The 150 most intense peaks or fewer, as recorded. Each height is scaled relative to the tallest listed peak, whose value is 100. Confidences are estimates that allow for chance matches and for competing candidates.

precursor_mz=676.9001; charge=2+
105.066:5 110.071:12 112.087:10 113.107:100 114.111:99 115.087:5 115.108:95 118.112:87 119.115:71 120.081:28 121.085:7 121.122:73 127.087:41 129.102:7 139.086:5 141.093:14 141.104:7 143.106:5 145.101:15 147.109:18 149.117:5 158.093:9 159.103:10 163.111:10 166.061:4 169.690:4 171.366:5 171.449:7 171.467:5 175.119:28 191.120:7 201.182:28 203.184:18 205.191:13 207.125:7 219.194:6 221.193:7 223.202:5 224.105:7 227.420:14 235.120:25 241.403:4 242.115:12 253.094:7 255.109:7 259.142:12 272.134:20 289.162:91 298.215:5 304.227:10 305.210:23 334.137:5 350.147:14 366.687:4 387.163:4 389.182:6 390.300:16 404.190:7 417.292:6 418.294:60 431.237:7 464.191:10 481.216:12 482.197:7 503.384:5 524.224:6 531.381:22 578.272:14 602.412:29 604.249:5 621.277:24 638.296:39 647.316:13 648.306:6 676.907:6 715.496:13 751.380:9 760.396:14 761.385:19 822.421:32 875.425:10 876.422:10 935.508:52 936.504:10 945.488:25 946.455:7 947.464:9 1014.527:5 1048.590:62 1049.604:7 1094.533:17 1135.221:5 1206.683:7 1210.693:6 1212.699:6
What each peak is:
110.071 imm(H)
112.087 imm(R-NH3)
113.107 reporter ion
114.111 reporter ion
115.108 reporter ion
118.112 reporter ion
119.115 reporter ion
121.122 reporter ion
158.093 y1-NH3
175.119 y1
207.125 PH-CO internal
235.120 PH internal
253.094 HD internal
272.134 y2-NH3
289.162 y2
305.210 intact tag
350.147 PHD internal
387.163 y3-NH3
390.300 a1
404.190 y3
418.294 b1
464.191 PHDN internal
503.384 a2
524.224 y4-NH3
531.381 b2
602.412 b3
621.277 y5-NH3
638.296 y5
715.496 b4
751.380 y6
822.421 y7
935.508 y8
936.504 y8 iso1
Match: (+304.21)-IIALPHDNR
Assignment confidence: 99%
Formula: C53[13C]7H101N18[15N]O16
Calculated monoisotopic mass: 1351.7879 Da
Precursor error: -1.7 ppm
Backbone bonds with an ion: 7 of 8
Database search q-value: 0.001
Observed mass: 1351.786 Da
Stretches of unproven order: P5-H6

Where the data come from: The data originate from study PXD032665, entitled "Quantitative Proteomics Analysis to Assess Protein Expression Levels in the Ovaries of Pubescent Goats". The material is from Capra hircus. Digestion protease: trypsin. The spectra were recorded on Q Exactive HF.